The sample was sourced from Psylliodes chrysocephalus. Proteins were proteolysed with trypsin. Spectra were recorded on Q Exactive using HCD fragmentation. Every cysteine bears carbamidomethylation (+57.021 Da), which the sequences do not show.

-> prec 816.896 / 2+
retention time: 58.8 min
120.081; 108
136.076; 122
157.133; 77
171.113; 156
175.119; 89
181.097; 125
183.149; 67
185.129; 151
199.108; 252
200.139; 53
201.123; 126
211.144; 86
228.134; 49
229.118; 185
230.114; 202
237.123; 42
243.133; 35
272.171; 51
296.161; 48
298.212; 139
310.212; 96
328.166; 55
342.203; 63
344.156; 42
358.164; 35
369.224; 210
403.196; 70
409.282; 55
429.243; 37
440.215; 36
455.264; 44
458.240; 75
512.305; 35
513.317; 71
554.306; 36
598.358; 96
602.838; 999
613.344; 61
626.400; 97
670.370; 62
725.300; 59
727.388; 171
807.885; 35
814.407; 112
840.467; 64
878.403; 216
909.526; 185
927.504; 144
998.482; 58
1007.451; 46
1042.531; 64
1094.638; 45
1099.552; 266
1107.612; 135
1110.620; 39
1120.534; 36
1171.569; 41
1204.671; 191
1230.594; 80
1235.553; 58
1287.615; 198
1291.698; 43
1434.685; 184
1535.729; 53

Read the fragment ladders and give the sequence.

A neutral mass of 1631.777 Da follows from the precursor at m/z 816.896 with charge 2+.

y ladder, read from the C-terminal end, beginning with water plus a proton (19.018):
y1 175.119: +156.101 = R
y2 272.171: +97.052 = P
y3 369.224: +97.053 = P
y5 613.344: +244.120 = a gap, perhaps F + P, or L/I + M
y6 670.370: +57.026 = G
y7 727.388: +57.018 = G
y8 840.467: +113.079 = L/I
y9 927.504: +87.037 = S
y10 1042.531: +115.027 = D
y11 1099.552: +57.021 = G
y12 1230.594: +131.042 = M
y13 1287.615: +57.021 = G
y14 1434.685: +147.070 = F
y15 1535.729: +101.044 = T
Interval from the last y ion to the full peptide (MH+): 97.06 = P

b series, reading in from the N-terminus, initial value a proton (1.007):
b2 199.108: +198.101 = a gap, perhaps P + T
b4 403.196: +204.088 = a gap, perhaps F + G

What the steps support is PTFGMGDSLGG<244.120>PPR; they leave the rest open. Leu and Ile weigh the same, so both are written L.

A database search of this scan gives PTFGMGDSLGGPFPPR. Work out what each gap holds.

244.120 = PF (calculated 244.121)
Total: 1631.777 Da calculated, 1631.777 Da from the precursor.

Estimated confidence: 99%
Peak assignments:
1099.552: y11
199.108: b2
369.224: y3
1287.615: y13
1434.685: y14
727.388: y7
171.113: a2
927.504: y9
181.097: b2-18
120.081: imm F
175.119: y1
1230.594: y12
403.196: b4
840.467: y8
1042.531: y10
670.370: y6
613.344: y5
328.166: b3-18
1535.729: y15
272.171: y2
228.134: int. LGG
807.885: prec-18^2